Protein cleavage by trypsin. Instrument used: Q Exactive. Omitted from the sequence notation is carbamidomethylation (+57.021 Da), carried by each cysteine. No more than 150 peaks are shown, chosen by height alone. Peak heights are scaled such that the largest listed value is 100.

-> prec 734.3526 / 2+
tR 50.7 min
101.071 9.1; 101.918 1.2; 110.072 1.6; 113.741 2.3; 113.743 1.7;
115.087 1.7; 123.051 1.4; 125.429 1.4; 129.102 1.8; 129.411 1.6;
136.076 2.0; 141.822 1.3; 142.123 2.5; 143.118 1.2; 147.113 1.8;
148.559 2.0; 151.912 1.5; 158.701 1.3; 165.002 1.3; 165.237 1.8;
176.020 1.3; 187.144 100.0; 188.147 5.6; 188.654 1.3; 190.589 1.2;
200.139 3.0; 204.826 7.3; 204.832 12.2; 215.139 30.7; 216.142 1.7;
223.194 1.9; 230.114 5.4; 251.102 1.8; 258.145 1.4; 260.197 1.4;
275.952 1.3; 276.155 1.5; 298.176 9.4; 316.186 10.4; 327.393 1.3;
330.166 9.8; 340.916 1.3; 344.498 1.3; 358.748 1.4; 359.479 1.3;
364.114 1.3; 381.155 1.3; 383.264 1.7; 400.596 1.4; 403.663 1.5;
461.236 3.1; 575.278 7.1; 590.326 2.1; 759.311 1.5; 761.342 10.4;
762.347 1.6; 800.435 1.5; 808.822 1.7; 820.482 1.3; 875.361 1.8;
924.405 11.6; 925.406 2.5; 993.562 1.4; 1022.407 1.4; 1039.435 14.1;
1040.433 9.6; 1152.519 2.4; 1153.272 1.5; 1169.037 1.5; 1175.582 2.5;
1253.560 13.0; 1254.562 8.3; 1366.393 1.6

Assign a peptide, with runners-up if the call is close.
TITLDYGENGQEK 99%

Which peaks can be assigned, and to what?
187.144 a2, 215.139 b2, 1039.435 y9, 1253.560 y11, 924.405 y8, 761.342 y7, 316.186 b3, 330.166 internal-TLD, 1040.433 y9 iso1, 298.176 b3-H2O, 101.071 imm. Q, 1254.562 y11 iso1, 575.278 y5, 188.147 a2 iso1, 461.236 y4, 925.406 y8 iso1, 1152.519 y10, 136.076 imm. Y, 129.102 y1-H2O, 147.113 y1, 216.142 b2 iso1, 762.347 y7 iso1, 276.155 y2, 1022.407 y9-NH3, 258.145 y2-H2O

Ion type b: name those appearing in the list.
b2 and b3.

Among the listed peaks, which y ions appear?
y1, y2, y4, y5, y7, y8, y9, y10 and y11.

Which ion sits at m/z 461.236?
m/z 461.236 represents y4, namely the last 4 residues (GQEK), charge 1+.